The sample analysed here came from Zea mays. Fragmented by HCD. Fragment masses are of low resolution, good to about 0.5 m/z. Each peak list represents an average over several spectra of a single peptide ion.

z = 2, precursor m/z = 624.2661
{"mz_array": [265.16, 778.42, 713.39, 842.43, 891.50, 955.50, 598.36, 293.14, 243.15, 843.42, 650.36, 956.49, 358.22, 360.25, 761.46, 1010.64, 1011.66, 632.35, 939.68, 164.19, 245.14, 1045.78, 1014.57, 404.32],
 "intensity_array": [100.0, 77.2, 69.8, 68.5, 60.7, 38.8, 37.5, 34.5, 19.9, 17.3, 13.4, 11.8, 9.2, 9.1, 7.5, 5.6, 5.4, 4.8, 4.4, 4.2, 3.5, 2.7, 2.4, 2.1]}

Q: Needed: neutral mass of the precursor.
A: By the relation M = (m/z − 1.00728) × 2, M is 1246.518 Da.

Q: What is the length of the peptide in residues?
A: A total of 9 residues.

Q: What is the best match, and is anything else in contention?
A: EYLEDFEM[Oxidation]R [99%]

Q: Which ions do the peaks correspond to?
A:
a2 265.16
b2 293.14
y4 598.36
b5-H2O 632.35
b5 650.36
y5 713.39
y6 842.43
y6 isotope 843.42
y7 955.50
y7 isotope 956.49

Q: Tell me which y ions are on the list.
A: y4, y5, y6 and y7.

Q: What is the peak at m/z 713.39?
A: The ion y5 gives the peak at m/z 713.39; it corresponds to the last 5 residues (DFEMR), charge 1+.

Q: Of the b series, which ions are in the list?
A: b2 and b5.